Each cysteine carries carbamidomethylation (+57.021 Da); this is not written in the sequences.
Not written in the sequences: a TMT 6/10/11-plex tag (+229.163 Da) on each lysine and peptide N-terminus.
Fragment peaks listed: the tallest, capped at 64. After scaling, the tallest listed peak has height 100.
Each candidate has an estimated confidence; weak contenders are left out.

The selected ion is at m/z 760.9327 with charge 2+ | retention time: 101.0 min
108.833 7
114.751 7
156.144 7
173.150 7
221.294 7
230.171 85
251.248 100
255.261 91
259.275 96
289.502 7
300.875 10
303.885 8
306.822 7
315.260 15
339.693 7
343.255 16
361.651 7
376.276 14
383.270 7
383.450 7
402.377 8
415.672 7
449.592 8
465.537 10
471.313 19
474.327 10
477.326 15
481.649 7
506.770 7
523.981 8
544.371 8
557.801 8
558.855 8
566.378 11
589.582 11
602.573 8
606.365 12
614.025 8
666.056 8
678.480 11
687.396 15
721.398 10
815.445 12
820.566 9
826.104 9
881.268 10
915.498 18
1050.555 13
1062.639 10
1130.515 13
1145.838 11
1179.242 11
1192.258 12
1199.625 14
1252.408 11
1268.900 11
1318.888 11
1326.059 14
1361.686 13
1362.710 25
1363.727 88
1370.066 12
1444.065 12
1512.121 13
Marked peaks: 376.276 -> y(1) +K, 477.326 -> y(2) +T, 606.365 -> y(3) +E, 721.398 -> y(4) +D, 1050.555 -> y(7) +SEL, 343.255 -> b(1) +I, 471.313 -> b(2) +Q, 687.396 -> b(4) +SE, 915.498 -> b(6) +LD, 315.260 -> a(1), 230.171 -> cleaved tag
Potential peptides: {"IQSELDETK": "high"}
Modifications: only the fixed ones | Calculated mass: 1519.8499 Da | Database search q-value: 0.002 | Organism: Mytilus galloprovincialis | Observed mass: 1519.851 Da | Order taken from the database: S3-E4

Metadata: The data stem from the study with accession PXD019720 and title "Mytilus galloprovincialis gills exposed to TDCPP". The sample was sourced from Mytilus galloprovincialis. Experimental condition: run type: fraction series; material: gills; mixed conditions: control, solvent control (acetone) and TDCPP 10 µg/L at 7 and 28 days; extract: high pH reversed-phase peptide fraction; fraction: fraction 2. The digest was prepared with trypsin. Instrument = LTQ Orbitrap Elite.